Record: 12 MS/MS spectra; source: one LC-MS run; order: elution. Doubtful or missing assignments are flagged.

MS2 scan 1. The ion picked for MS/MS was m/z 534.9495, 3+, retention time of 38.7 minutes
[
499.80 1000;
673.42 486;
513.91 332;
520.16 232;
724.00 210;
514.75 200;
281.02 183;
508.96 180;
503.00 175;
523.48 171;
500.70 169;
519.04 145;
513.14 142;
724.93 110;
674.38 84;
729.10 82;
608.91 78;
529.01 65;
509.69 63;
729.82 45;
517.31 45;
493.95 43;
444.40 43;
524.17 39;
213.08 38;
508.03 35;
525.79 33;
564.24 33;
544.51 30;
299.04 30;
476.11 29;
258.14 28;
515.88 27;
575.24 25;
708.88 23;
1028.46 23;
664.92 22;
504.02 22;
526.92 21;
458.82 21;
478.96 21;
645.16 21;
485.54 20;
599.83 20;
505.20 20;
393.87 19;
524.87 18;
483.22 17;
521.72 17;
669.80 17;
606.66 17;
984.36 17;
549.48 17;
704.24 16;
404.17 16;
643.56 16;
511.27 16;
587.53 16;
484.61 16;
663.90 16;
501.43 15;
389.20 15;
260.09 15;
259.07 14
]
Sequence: (cam)-VTEENRELVSELK
Confidence in the match: 0.85
Cleavages seen: 7 of 12
Fragment assignments: 476.11 (y4), 575.24 (y5), 544.51 (y9^2+), 608.91 (y10^2+), 673.42 (y11^2+), 724.00 (y12^2+), 258.14 (b2), 1028.46 (b8), 564.24 (b9^2+), 729.10 (b12^2+)

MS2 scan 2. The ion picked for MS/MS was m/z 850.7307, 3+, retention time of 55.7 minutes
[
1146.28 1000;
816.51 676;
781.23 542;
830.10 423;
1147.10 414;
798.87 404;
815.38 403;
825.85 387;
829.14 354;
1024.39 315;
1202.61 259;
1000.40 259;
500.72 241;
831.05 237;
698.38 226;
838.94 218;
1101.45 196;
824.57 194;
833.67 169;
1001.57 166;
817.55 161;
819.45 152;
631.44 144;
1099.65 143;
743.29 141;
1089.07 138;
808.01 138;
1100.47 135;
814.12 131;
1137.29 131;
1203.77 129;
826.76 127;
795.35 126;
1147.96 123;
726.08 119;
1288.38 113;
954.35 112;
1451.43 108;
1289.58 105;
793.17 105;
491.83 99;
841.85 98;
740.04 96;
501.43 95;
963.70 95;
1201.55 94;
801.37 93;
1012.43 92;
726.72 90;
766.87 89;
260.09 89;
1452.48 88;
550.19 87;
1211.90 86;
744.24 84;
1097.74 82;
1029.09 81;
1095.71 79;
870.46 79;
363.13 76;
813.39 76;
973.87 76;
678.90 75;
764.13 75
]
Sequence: (cam)-RVSETLQEVYSSDWDGHEDLK
Confidence in the match: 0.40
Close rivals: RVSE(cam)TLQEVYSSDWDGHEDLK, probability 0.15; RVSETLQE(cam)VYSSDWDGHEDLK, probability 0.05
Fragment assignments (top candidate): 260.09 (y2), 698.38 (y6), 813.39 (y7), 1201.55 (y10), 1288.38 (y11), 1451.43 (y12), 726.72 (y12^2+), 743.29 (b6), 1000.40 (b8), 1099.65 (b9), 550.19 (b9^2+), 1024.39 (b17^2+), 1146.28 (b19^2+), 1202.61 (b20^2+), 795.35 (y7-18), 363.13 (b6-18^2+), 500.72 (b8^2+ or y8^2+), 744.24 (b6 isotope), 1001.57 (b8 isotope), 1289.58 (y11 isotope), 1452.48 (y12 isotope)

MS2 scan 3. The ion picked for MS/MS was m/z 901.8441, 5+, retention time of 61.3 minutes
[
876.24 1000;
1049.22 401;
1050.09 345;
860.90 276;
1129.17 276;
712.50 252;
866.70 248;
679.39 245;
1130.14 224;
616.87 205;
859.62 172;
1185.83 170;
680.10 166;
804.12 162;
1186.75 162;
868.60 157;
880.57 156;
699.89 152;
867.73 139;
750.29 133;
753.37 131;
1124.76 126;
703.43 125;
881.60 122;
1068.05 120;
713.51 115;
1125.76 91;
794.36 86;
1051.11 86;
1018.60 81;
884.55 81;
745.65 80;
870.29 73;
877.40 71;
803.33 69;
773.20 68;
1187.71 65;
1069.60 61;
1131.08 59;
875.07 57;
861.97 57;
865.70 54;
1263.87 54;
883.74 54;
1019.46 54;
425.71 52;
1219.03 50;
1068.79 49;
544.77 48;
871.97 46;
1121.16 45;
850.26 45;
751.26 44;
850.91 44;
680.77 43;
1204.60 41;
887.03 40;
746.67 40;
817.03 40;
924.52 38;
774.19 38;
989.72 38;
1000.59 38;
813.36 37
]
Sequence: VERRPPDAGGC(cam)LHADTDMGVLC(cam)PTGC(cam)TLQQTLLNQERPIK via the M+1 peak
Confidence in the match: 0.85
Cleavages seen: 8 of 39
Fragment assignments: 884.55 (y7), 1000.59 (y17^2+), 1049.22 (y18^2+), 1129.17 (y19^2+), 1185.83 (y20^2+), 1263.87 (y22^2+), 850.26 (b7), 425.71 (b7^2+), 924.52 (b17^2+), 1068.05 (b20^2+), 712.50 (b20^3+), 1124.76 (b21^2+), 1204.60 (b22^2+), 753.37 (y6-17), 1018.60 (b19^2+ or b10-17)

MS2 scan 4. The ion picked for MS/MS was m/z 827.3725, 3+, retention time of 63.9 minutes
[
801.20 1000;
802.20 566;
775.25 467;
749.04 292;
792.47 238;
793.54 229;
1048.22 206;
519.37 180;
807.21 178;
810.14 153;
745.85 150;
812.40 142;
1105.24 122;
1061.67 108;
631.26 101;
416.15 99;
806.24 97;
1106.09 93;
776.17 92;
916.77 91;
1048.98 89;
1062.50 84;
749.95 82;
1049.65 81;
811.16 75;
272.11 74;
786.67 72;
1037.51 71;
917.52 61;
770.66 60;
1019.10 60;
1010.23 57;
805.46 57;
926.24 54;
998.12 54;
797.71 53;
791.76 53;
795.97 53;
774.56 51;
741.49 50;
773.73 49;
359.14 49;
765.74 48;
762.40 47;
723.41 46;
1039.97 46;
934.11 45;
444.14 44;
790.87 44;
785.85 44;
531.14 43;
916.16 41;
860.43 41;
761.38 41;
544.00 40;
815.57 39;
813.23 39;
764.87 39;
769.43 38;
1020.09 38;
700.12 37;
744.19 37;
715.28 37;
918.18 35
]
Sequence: C(cam)LAVSPVC(cam)AWC(cam)SDETLSQGSPR
Confidence in the match: 0.85
Cleavages seen: 6 of 21
Fragment assignments: 272.11 (y2), 359.14 (y3), 416.15 (y4), 631.26 (y6), 1019.10 (y18^2+), 444.14 (b4), 531.14 (b5), 1061.67 (b19^2+), 1105.24 (b20^2+)

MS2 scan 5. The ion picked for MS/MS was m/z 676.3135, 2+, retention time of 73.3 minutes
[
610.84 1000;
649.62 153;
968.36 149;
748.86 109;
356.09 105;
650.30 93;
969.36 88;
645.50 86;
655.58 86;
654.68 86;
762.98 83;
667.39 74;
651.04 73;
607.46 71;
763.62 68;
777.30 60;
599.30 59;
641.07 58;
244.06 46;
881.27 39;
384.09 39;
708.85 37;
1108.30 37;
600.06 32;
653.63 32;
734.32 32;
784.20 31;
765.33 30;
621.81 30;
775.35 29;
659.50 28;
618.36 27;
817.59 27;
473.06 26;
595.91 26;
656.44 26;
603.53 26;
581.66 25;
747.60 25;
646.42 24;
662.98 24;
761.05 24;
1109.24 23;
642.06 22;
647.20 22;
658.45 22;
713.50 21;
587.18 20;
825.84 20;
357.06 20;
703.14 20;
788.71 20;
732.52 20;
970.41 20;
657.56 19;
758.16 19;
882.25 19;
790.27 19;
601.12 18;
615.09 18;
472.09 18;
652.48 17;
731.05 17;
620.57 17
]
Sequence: (cam)-YYSFFDLDPK
Confidence in the match: 0.40
Fragment assignments: 244.06 (y2), 587.18 (y5), 734.32 (y6), 881.27 (y7), 968.36 (y8), 384.09 (b2), 765.33 (b5), 1108.30 (b8), 356.09 (a2), 667.39 (prec-18^2+), 882.25 (y7 isotope), 969.36 (y8 isotope), 1109.24 (b8 isotope)

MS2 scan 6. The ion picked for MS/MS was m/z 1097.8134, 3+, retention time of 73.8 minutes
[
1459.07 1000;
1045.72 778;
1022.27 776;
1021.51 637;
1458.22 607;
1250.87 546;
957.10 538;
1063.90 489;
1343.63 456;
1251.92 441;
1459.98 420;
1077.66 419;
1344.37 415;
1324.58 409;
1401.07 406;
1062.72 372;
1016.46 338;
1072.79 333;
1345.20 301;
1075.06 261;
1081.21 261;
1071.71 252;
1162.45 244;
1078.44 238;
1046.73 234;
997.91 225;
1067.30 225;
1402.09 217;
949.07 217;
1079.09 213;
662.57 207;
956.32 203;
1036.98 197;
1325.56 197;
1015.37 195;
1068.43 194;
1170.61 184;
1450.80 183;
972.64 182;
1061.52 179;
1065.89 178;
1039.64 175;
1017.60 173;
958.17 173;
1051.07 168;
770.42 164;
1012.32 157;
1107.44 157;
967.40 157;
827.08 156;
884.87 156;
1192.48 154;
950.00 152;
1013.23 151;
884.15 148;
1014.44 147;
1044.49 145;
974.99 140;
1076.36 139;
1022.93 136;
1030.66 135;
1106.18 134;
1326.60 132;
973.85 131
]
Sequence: ASAFNN(deam)WC(cam)ENAEEDLSEPVHC(cam)VSLNEIR
Confidence in the match: 0.65
Close rivals: ASAFN(deam)NWC(cam)ENAEEDLSEPVHC(cam)VSLNEIR, probability 0.15
Fragment assignments (top candidate): 662.57 (y11^2+), 770.42 (y13^2+), 827.08 (y14^2+), 884.87 (y15^2+), 949.07 (y16^2+), 1106.18 (y19^2+), 1170.61 (y20^2+), 1250.87 (y21^2+), 1343.63 (y22^2+), 1401.07 (y23^2+), 1458.22 (y24^2+), 1021.51 (y25^3+), 1081.21 (b9), 1324.58 (b23^2+), 972.64 (y24^3+ or y8-18)

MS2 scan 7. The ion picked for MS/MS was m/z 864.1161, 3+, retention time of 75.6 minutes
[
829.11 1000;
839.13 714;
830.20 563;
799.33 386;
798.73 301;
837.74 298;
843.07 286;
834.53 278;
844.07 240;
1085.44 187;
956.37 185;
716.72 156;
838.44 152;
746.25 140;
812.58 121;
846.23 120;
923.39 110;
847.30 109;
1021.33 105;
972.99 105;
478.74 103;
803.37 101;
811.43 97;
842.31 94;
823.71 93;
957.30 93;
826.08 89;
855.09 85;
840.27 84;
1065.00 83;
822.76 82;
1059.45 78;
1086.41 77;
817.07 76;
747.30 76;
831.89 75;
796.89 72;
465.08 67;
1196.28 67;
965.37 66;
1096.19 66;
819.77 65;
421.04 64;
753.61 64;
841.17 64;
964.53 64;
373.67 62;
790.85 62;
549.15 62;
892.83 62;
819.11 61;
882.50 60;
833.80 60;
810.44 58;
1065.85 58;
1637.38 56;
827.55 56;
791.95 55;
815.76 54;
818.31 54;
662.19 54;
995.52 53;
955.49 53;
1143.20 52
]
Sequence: unidentified

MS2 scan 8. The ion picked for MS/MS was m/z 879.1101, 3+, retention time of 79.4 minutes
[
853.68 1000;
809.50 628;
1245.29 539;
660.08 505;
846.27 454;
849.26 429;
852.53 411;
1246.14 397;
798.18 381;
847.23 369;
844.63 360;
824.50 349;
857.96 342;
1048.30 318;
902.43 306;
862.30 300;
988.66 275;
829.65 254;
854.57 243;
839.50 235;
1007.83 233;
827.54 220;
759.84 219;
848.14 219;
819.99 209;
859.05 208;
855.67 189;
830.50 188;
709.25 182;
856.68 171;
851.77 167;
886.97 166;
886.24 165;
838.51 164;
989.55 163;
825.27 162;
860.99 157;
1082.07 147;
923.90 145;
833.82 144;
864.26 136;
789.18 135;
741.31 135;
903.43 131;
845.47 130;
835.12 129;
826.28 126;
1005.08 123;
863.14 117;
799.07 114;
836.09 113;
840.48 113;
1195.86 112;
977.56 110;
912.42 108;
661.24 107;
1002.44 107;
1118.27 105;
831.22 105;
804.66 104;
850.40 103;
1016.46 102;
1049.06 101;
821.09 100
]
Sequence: (cam)-RAEISNAIDQYVTGTIGEGEDLVK
Confidence in the match: 0.70
Fragment assignments: 846.27 (y8), 912.42 (b8), 759.84 (b13^2+), 923.90 (b17^2+), 988.66 (b18^2+), 1195.86 (b22^2+), 1245.29 (b23^2+)

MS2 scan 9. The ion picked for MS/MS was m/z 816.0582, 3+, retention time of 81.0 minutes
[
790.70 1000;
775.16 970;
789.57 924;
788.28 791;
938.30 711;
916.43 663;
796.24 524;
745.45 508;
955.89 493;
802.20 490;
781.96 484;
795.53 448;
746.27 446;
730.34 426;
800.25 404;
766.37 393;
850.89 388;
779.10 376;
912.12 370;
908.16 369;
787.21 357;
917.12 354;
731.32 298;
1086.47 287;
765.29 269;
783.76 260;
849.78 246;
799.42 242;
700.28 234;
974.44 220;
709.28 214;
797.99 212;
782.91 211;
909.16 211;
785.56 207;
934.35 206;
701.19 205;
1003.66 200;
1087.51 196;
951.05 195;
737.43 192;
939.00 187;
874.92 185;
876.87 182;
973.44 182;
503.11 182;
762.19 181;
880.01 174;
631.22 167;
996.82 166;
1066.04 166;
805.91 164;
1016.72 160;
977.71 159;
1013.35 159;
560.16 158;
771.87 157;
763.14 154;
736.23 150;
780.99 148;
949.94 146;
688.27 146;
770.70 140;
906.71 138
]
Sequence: none found

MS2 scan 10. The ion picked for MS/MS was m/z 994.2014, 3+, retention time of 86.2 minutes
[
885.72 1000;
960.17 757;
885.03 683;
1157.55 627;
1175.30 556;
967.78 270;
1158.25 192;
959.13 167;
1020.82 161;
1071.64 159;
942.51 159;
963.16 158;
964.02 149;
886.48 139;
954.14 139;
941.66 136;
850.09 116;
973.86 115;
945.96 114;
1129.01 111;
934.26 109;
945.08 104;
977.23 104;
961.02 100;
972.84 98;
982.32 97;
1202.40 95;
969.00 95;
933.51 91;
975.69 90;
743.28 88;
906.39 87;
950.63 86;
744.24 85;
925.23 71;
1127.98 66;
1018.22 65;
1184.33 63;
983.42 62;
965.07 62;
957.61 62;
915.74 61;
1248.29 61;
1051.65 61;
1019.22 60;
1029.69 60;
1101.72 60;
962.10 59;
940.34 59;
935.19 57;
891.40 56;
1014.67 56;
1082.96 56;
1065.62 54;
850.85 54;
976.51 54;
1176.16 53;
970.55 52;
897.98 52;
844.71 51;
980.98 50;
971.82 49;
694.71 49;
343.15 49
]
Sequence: SVSLIILLTDGDPTVGETN(deam)PTIIQNNVR
Confidence in the match: 0.40
Fragment assignments: 743.28 (y6), 957.61 (y8), 1020.82 (y19^2+), 1071.64 (y20^2+), 1127.98 (y21^2+), 906.39 (b18^2+)

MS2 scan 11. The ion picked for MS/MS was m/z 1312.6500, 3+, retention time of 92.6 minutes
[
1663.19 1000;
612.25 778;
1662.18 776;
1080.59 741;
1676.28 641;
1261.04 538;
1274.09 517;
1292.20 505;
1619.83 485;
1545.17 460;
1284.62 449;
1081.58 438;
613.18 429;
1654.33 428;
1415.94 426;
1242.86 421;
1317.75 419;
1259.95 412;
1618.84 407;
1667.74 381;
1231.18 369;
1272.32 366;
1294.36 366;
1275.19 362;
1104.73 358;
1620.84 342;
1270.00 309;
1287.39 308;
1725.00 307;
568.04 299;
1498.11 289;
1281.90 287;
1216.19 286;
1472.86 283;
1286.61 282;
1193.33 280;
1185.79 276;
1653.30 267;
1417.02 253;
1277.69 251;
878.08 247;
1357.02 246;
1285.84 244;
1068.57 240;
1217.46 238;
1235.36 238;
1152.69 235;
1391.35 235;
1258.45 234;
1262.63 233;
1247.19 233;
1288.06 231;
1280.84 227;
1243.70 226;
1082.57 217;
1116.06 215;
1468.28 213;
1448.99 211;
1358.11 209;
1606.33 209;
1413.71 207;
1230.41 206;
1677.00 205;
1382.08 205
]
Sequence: ENENVINEYSSILEDQRLYIDETVNDNIPLNLR via the M+1 peak
Confidence in the match: 0.35
Fragment assignments: 612.25 (y5), 1068.57 (y9), 1272.32 (y21^2+), 1415.94 (y24^2+), 1618.84 (y27^2+), 1725.00 (y29^2+), 1270.00 (b21^2+), 1662.18 (b28^2+), 1653.30 (b28-18^2+)

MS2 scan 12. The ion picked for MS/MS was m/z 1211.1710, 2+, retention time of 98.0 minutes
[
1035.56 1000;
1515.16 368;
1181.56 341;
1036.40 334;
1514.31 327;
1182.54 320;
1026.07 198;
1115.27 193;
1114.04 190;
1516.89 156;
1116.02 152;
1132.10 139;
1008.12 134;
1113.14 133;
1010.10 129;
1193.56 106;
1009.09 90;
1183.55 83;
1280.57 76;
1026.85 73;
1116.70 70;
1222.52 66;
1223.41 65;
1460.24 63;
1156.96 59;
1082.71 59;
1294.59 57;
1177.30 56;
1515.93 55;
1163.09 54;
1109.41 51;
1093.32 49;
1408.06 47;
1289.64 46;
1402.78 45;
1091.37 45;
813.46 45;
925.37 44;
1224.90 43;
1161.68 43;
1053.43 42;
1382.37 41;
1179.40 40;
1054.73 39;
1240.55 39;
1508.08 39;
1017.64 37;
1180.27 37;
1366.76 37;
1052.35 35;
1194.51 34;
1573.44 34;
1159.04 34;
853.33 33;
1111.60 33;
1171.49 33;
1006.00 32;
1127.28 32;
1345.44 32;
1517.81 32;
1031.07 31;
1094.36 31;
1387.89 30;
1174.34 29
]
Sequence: (cam)-LSLPDNDLTTLPASIANLINLR
Confidence in the match: 0.40
Fragment assignments: 813.46 (y7), 1181.56 (y11), 1294.59 (y12), 1026.07 (y19^2+), 925.37 (b8), 1240.55 (b11), 1109.41 (b10-18), 1222.52 (b11-18), 1182.54 (y11 isotope)

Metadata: Peptides were generated by digestion with trypsin. Precursors were fragmented using CID. Fragment masses are of low resolution, good to about 0.5 m/z.